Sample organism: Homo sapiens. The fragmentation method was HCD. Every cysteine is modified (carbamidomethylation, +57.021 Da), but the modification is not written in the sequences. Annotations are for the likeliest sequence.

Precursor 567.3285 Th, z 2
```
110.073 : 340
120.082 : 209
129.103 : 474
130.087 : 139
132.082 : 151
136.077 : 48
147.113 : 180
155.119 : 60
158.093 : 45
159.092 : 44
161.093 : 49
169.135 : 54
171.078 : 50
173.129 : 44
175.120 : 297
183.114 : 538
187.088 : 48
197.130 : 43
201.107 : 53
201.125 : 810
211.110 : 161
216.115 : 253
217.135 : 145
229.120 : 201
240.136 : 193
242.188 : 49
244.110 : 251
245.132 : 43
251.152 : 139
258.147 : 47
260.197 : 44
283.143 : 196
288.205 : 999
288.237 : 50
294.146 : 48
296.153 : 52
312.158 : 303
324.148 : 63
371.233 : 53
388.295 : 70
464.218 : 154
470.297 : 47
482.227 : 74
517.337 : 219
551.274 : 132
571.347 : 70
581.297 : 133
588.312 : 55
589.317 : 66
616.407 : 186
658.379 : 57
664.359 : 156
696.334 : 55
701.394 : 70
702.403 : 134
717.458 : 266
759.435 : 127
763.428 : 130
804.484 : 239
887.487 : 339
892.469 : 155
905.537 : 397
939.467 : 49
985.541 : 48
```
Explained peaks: y1-H2O at 129.103; y1-NH3 at 130.087; y1 at 147.113; a2 at 201.125; b2-H2O at 211.110; b2 at 229.120; y2-H2O at 242.188; y2 at 260.197; b3-H2O at 312.158; int EKI at 371.233; y3 at 388.295; int VEKI at 470.297; y4 at 517.337; y5 at 616.407; y6 at 717.458; y7 at 804.484; y8 at 905.537
Suggested sequence: EVTSTVEKIK (prob. 0.99)
Chemical formula: C49H88N12O18; Precursor mass error: +7.5 ppm; Intensity explained: 37%; Cleavages seen: 8 of 9; Organism: Homo sapiens; Observed mass: 1132.642 Da; Order not fixed by the main ion series: E1-V2